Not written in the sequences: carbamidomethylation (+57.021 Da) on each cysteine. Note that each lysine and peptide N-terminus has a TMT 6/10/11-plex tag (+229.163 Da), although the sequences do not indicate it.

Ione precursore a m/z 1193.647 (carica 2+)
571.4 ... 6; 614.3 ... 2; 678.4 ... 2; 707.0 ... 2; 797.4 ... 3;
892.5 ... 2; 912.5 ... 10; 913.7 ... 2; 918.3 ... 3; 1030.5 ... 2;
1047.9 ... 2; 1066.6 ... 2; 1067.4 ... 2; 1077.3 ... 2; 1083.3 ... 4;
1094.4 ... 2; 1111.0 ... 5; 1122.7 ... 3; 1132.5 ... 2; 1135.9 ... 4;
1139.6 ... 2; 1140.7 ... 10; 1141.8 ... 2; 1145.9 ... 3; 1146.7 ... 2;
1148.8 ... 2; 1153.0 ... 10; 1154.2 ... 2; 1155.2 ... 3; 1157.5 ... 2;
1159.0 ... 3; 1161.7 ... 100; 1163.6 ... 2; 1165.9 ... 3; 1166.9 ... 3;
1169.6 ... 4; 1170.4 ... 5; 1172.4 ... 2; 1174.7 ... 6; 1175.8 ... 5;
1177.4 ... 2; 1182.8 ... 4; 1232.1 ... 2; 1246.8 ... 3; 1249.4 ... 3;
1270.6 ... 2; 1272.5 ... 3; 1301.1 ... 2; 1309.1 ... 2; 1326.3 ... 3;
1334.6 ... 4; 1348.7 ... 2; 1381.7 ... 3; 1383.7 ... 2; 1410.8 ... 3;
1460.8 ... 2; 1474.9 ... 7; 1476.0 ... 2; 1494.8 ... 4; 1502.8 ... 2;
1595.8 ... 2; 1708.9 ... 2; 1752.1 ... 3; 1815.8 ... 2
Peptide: NLNPEDIDQLITISGM(+15.99)VIR
Reliability: fairly high
Modified residues: oxidation on M16
Intensity explained: 20%
Backbone bonds with an ion: 8 of 18
Protein match: DNA replication licensing factor MCM4 (MCM4, P33991)
Precursor neutral mass: 2385.279 Da
Fragment ions:
mz,ion
571.4,b3
678.4,y6
797.4,b5
892.5,y8
912.5,b6
1122.7,b8-H2O
1140.7,b8
1141.8,b8 M+1
1246.8,y11
1381.7,b10
1474.9,y13
1476.0,y13 M+1
1494.8,b11
1595.8,b12
1708.9,b13

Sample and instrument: The sample was prepared from Homo sapiens. The peptides result from digestion with trypsin. These are CID spectra acquired on Orbitrap Fusion Lumos. Expect fragment mass errors of up to 0.5 m/z.